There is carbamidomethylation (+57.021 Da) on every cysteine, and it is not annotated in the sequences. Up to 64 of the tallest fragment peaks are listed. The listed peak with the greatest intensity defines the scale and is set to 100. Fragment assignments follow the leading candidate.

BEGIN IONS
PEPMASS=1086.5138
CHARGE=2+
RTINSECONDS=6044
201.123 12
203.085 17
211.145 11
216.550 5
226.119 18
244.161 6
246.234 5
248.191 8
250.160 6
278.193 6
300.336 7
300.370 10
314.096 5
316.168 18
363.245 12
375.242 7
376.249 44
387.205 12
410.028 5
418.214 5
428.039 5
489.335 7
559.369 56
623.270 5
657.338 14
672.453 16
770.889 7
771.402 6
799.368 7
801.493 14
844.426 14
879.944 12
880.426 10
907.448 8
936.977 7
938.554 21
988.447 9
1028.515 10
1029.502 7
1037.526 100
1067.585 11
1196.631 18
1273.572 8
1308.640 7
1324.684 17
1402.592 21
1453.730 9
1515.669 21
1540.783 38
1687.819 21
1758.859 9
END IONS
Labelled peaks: y(5)+ = 657.338; b(2)+ = 203.085; b(3)+ = 316.168; b(4)+ = 387.205; b(11)+ = 1273.572; b(12)+ = 1402.592; b(13)+ = 1515.669; y(2)-H3PO4+ = 250.160; y(3)-H3PO4+ = 363.245; y(5)-H3PO4+ = 559.369; y(6)-H3PO4+ = 672.453; y(7)-H3PO4+ = 801.493; y(8)-H3PO4+ = 938.554; y(9)-H3PO4+ = 1067.585; y(10)-H3PO4+ = 1196.631; y(11)-H3PO4+ = 1324.684; y(12)-H3PO4+ = 1453.730; y(13)-H3PO4+ = 1540.783; y(13)-H3PO4++ = 770.889; y(14)-H3PO4+ = 1687.819; y(14)-H3PO4++ = 844.426; y(15)-H3PO4+ = 1758.859; y(15)-H3PO4++ = 879.944; precursor-H3PO4++ = 1037.526; internal-LP = 211.145
Rank 1: MALAFSEQEEHELPVLS(ph)R(+6) [99%]
Mods: phosphorylation on S17 and a heavy SILAC label on R18
Molecular formula: C85[13C]6H145N24O33PS
Share of listed intensity explained: 68%
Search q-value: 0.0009
Protein match: SAM and SH3 domain-containing protein 3 (SASH3, O75995)
Taxon: Homo sapiens
Precursor neutral mass: 2171.013 Da
Order taken from the database: M1-A2, F5-H11, P14-R18

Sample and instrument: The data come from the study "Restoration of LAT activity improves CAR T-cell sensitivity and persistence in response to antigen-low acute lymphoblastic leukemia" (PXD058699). The analysed material came from Homo sapiens. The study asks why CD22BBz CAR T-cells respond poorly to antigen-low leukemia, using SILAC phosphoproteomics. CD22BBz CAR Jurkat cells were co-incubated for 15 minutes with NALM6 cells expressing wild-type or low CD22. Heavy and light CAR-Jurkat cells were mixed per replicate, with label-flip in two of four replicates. Conditions of this sample: strain: Jurkat (CD22BBz CAR clone) co-incubated with NALM6; material: cells; time: 15 min co-incubation; extract: phosphopeptides (TiO2 and Fe-NTA enrichment); fraction: high pH fraction 6. enzyme=trypsin. The spectra come from Q Exactive HF-X, and fragmentation was by HCD.